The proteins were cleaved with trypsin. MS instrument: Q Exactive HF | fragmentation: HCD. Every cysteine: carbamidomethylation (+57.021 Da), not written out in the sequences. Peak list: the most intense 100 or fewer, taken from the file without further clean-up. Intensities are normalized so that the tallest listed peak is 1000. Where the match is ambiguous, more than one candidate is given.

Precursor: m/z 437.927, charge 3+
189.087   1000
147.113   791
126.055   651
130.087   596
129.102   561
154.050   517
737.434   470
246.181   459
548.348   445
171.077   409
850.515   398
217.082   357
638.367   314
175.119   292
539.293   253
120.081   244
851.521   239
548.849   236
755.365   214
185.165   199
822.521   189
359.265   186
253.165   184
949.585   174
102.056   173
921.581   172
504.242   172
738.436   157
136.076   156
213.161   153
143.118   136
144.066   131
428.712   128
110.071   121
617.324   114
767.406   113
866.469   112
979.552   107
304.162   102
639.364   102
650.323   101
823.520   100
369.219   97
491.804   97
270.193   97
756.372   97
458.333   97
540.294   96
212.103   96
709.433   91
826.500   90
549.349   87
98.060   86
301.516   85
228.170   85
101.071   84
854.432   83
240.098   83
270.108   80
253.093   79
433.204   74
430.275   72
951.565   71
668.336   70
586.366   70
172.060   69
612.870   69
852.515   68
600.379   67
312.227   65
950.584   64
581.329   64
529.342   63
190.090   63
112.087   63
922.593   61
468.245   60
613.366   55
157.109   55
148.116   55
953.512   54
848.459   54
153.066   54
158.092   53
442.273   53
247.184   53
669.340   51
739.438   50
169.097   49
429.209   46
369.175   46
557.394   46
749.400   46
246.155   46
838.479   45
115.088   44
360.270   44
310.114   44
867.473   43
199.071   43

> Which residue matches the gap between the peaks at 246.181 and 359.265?
Measured gap 113.084 versus residue mass 113.084: a match to leucine or isoleucine (L/I).

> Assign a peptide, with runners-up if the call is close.
SELRPGDVVLVK [near certain, 99%]

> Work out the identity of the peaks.
147.113,y1
246.181,y2
359.265,y3
458.333,y4
826.500,y8
491.804,y9^2+
548.348,y10^2+
612.870,y11^2+
217.082,b2
755.365,b7
854.432,b8
953.512,b9
129.102,y1-18
130.087,y1-17
228.170,y2-18
199.071,b2-18
189.087,a2
270.108,internal-PGD
312.227,internal-VVL
369.175,internal-PGDV
468.245,internal-PGDVV
581.329,internal-PGDVVL
102.056,E immonium
112.087,R-17 immonium
148.116,y1 13C
190.090,a2 13C
247.184,y2 13C
360.270,y3 13C
548.849,y10^2+ 13C
549.349,y10^2+ 13C2
613.366,y11^2+ 13C
756.372,b7 13C

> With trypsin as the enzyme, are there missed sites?
The peptide contains none.